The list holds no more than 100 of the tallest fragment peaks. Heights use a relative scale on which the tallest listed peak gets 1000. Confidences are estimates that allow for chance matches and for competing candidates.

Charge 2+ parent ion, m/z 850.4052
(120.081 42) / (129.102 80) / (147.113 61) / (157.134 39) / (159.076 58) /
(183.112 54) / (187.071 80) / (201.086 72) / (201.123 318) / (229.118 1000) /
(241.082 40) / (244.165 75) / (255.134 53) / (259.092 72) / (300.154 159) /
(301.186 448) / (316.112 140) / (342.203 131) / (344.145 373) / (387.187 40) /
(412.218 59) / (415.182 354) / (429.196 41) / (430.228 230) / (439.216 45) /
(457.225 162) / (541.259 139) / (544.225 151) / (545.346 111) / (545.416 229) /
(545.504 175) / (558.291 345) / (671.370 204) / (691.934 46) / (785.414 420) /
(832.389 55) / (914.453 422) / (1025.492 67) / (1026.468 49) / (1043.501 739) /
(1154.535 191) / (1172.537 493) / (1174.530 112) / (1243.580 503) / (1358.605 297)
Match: IDLDAEEENIQEGPK
Reliability: 0.99
Theoretical neutral mass: 1698.7948 Da
Precursor error: +0.6 ppm
Explained intensity: 88%
Order not fixed by the main ion series: I1-D2
What each peak is:
129.102	y1-H2O
147.113	y1
159.076	int DA-CO
187.071	int DA
201.086	int AE
201.123	a2
229.118	b2
241.082	int EE-H2O
244.165	y2
259.092	int EE
300.154	int LDA
301.186	y3
316.112	int DAE
342.203	b3
344.145	int DLD
412.218	y4-H2O
415.182	int DLDA
429.196	int LDAE
430.228	y4
439.216	b4-H2O
457.225	b4
541.259	y5-NH3
558.291	y5
671.370	y6
785.414	y7
914.453	y8
1025.492	y9-H2O
1026.468	y9-NH3
1043.501	y9
1154.535	y10-H2O
1172.537	y10
1243.580	y11
1358.605	y12

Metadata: The digesting enzyme was trypsin. Instrument used: Q Exactive. Fragmentation used: HCD.